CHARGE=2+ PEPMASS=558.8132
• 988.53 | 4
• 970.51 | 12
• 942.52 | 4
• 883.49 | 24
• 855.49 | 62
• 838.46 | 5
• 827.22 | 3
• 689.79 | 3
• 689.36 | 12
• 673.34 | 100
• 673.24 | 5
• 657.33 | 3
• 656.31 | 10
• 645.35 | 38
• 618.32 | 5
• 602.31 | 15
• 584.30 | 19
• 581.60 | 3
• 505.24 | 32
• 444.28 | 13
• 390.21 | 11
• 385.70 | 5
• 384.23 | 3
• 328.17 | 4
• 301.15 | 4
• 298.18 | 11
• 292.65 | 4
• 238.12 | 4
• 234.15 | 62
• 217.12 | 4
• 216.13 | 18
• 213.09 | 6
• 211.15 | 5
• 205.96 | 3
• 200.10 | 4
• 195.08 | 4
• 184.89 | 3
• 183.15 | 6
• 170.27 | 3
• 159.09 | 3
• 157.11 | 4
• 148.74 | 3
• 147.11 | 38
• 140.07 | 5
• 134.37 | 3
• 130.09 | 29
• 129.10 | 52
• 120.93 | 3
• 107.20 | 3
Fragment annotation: 147.11 = y1, 234.15 = y2, 444.28 = y4, 384.23 = b3, 602.31 = b5, 673.34 = b6, 385.70 = b7^2+, 883.49 = b8, 970.51 = b9, 129.10 = y1-H2O, 130.09 = y1-NH3, 216.13 = y2-H2O, 217.12 = y2-NH3, 584.30 = b5-H2O, 292.65 = b5-H2O^2+, 328.17 = b6-H2O^2+, 645.35 = a6, 855.49 = a8, 942.52 = a9, 183.15 = internal PL-CO, 211.15 = internal PL, 298.18 = internal PLS
Rank 1: RNIMSAPLSK (0.99)
Mods: none; Monoisotopic mass: 1115.6121 Da; Precursor mass error: -0.2 ppm; Explained intensity: 78%; Bonds covered: 6 of 9; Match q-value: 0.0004; Protein: Ribosomal protein L26 (NCU03565, Q1K4V7); Protein positions: 28-37; Neutral mass: 1115.612 Da; Order not shown by the fragments: R1-I3, M4-S5

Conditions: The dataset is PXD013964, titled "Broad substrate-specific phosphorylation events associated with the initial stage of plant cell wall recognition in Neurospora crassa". Organism of origin: Neurospora crassa. Experimental condition: strain: FGSC 2489; genotype: wild type; medium: Vogel's salts, pre-grown on 2% sucrose; treatment: cellobiose; dose: 0.5%; time: 2 minute. The enzyme used for digestion was trypsin. Instrument for these spectra: Q Exactive.